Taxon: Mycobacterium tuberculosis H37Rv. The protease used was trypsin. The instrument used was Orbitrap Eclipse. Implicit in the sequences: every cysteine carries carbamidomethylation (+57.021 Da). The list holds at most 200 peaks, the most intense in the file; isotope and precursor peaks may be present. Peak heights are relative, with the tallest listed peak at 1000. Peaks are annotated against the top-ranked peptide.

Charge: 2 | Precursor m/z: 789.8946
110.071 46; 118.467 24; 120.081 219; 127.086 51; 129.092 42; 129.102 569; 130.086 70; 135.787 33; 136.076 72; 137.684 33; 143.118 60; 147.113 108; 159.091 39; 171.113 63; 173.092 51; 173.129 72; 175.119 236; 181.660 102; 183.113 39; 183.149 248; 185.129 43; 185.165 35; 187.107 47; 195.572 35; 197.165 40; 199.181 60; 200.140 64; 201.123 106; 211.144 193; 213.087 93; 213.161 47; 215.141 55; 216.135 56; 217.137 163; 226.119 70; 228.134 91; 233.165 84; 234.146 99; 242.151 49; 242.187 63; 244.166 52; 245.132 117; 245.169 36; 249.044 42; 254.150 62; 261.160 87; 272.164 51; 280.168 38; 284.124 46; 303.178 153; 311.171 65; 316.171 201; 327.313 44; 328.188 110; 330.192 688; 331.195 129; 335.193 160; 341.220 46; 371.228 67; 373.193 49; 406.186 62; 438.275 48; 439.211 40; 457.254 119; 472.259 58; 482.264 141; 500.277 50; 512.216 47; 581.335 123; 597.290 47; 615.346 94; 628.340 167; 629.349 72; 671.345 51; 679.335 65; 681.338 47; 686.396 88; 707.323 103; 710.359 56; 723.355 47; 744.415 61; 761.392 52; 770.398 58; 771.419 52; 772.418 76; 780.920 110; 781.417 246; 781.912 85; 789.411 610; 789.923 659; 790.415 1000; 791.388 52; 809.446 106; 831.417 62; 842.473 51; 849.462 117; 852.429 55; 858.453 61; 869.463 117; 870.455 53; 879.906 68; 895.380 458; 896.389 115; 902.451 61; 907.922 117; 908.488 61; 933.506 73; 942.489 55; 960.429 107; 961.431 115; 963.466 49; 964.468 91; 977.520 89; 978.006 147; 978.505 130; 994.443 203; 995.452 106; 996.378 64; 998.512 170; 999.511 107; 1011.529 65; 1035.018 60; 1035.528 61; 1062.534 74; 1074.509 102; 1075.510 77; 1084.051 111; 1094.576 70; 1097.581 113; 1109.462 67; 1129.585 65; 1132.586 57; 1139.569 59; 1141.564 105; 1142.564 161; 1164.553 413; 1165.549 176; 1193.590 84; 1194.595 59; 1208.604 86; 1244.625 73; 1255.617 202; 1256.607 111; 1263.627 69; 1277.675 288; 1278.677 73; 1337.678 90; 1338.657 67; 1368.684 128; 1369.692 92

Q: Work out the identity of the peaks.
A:
175.12 → y1
406.19 → y3
707.32 → y6
895.38 → y8
994.44 → y9
1164.55 → y11
1263.63 → y12
245.13 → b2
316.17 → b3
472.26 → b5
217.14 → a2
896.39 → y8+i
995.45 → y9+i
1165.55 → y11+i

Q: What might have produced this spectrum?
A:
#1 MIAVGLVGMSVDCAR - high, 99%